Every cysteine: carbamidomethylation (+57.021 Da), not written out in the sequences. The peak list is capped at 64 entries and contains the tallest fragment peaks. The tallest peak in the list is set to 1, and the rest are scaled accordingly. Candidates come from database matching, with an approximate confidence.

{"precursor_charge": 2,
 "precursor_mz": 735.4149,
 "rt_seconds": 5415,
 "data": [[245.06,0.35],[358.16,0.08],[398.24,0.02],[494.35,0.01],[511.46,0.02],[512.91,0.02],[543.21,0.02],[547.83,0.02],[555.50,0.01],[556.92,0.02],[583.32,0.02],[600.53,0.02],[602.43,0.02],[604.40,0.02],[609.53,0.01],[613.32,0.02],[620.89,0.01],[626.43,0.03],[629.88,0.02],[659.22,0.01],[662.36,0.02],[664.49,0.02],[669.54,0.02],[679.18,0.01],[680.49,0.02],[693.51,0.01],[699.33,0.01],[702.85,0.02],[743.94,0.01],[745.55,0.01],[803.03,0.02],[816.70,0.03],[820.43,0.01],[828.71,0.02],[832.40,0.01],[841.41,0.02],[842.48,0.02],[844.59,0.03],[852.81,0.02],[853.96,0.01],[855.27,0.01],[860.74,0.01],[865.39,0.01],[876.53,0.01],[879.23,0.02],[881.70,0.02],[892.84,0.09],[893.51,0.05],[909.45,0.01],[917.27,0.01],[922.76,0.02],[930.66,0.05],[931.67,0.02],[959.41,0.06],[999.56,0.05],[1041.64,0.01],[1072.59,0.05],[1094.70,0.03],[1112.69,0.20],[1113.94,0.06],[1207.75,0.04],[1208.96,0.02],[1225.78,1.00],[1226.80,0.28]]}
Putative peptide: IANVLDSKGTIIPE (confident)
Mods: none; Formula: C65H112N16O22; Theoretical neutral mass: 1468.8137 Da; Protein: Peroxiredoxin bcp1 (bcp1, O94561); Protein's organism: Schizosaccharomyces pombe; Cleavage: one end was not made by the enzyme
Explained peaks: 245.06 y(2), 358.16 y(3), 398.24 b(4), 626.43 b(6), 844.59 y(8), 959.41 y(9), 999.56 b(10), 1072.59 y(10), 1094.70 b(11)-18, 1112.69 b(11), 1207.75 b(12)-18, 1225.78 b(12), 1226.80 b(12)+i

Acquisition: Source organism: Schizosaccharomyces pombe OY26. Cells lysed in RIPA with protease inhibitors, short in-gel run on 4-12% Bis-Tris gel, reduction/alkylation, in-gel digestion (AspN or GluC, 16 h), C18 StageTip desalting; nanoLC C18 110 min gradient, Orbitrap Elite, top-20 CID in ion trap. Conditions of this sample: strain: oy26; material: whole cell lysate; extract: in-gel digest with GluC. The proteins had been digested by Glu-C. Recorded with CID fragmentation (instrument: LTQ Orbitrap Elite). Expect fragment mass errors of up to 0.5 m/z.